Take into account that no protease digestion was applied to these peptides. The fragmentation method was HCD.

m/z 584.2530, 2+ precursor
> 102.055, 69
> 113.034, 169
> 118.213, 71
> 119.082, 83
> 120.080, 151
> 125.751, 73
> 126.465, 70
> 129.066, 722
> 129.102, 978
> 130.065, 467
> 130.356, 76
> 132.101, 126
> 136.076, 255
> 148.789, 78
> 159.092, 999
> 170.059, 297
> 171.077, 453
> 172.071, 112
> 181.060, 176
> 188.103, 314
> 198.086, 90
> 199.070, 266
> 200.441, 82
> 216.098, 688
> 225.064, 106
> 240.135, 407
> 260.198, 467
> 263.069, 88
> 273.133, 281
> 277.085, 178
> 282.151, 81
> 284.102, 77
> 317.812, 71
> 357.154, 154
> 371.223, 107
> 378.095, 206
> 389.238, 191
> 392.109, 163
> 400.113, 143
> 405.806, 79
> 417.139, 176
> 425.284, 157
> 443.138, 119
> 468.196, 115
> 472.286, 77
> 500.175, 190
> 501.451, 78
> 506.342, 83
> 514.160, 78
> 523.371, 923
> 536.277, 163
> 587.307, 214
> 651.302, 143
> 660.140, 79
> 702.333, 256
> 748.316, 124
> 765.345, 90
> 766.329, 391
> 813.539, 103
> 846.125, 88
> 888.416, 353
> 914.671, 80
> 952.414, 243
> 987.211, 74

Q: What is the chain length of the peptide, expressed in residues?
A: It contains 9 residues.

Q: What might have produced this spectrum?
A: TNWDDM[+15.9949]EKI [99%]

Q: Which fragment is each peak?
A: 102.055 -> imm. E; 132.101 -> y1; 159.092 -> imm. W; 188.103 -> a2; 198.086 -> b2-H2O; 199.070 -> b2-NH3; 216.098 -> b2; 260.198 -> y2; 371.223 -> y3-H2O; 378.095 -> int(DDM[+15.9949]); 389.238 -> y3; 392.109 -> int(DM[+15.9949]E); 417.139 -> int(WDD); 468.196 -> y7-NH3^2+; 500.175 -> b4-NH3; 536.277 -> y4; 587.307 -> y5-CH4SO; 651.302 -> y5; 702.333 -> y6-CH4SO; 748.316 -> y6-H2O; 766.329 -> y6; 888.416 -> y7-CH4SO; 952.414 -> y7

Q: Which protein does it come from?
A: Actin, cytoplasmic 2 (ACTG1, P63261), residues 77 to 85 (not unique: other genes encoding it, 11).

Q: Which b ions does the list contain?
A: b2.

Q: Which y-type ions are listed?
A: y1, y2, y3, y4, y5, y6 and y7.